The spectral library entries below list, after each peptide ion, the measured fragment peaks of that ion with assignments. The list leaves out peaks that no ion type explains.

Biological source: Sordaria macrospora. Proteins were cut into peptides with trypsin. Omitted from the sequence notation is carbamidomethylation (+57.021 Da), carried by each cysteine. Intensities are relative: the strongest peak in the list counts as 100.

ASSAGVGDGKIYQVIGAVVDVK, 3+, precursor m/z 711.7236
159.076 17 b2+
186.123 13 GK internal
198.087 6 SAG-H2O internal
216.097 10 SAG internal
228.098 35 b3-H2O+
228.134 17 QV internal
246.108 5 b3+
246.180 44 y2+
292.128 8 YQ internal
299.134 13 b4-H2O+
314.169 7 VVD internal
329.143 5 GVGD internal
341.217 6 QVI internal
356.155 6 b5-H2O+
358.172 6 GDGK internal
361.207 21 y3+
374.165 6 b5+
445.238 5 a6+
455.224 4 b6-H2O+
460.277 18 y4+
473.234 6 b6+
559.345 12 y5+
630.384 17 y6+
687.401 100 y7+
800.487 72 y8+
830.976 13 y16++
899.556 38 y9+
943.473 9 b11+
944.496 10 b20++
1010.580 6 y10-NH3+
1027.617 15 y10+
1190.678 46 y11+
1234.596 6 b13+
1303.764 24 y12+
P(correct): 99%